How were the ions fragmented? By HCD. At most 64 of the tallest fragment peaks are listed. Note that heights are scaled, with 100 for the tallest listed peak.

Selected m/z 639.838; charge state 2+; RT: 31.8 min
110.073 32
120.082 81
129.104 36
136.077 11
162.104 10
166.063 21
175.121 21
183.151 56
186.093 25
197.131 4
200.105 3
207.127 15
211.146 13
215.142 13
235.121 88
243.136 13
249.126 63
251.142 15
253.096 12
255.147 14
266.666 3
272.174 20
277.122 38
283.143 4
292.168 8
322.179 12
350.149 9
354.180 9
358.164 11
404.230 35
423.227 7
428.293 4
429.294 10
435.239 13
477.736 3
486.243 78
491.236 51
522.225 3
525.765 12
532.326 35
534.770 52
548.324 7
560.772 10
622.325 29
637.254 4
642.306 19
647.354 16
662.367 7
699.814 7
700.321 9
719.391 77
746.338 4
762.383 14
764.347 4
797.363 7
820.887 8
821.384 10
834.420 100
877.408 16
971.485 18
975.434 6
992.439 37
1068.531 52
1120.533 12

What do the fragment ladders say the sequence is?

The precursor sits at m/z 639.838 with charge 2+, so the neutral mass is 1277.661 Da.

y ladder from the C-terminus, baseline water + proton = 19.018:
y1 175.121: +156.103 = R
y2 272.174: +97.053 = P
y3 435.239: +163.065 = Y
y4 548.324: +113.085 = L/I
y5 662.367: +114.043 = N
y6 719.391: +57.024 = G
y7 834.420: +115.029 = D
y8 971.485: +137.065 = H
y9 1068.531: +97.046 = P
Gap between the last y ion and the whole peptide (MH+): 210.14 = a mass that would fit L/I + P

Reading, N- to C-terminus: <gap 210.14>PHDGNLYPR (unresolved stretches are given as masses). I and L are not distinguished.

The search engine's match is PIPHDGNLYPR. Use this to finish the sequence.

210.14 Da is PI, whose residues add up to 210.137.
Calculated mass 1277.652 Da; observed 1277.661 Da.

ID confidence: 0.99
Peak annotations: y1 +R (175.121), y2 +P (272.174), y3 +Y (435.239), y4 +L (548.324), y5 +N (662.367), y6 +G (719.391), y7 +D (834.420), y8 +H (971.485), y8++ (486.243), y9 +P (1068.531), y9++ (534.770), b2 +PI (211.146), y2-NH3 (255.147), y9-H2O++ (525.765), a2 (183.151), int(PH-CO) (207.127), int(PH) (235.121), int(HD) (253.096), int(PHD) (350.149), imm H (110.073), imm Y (136.077)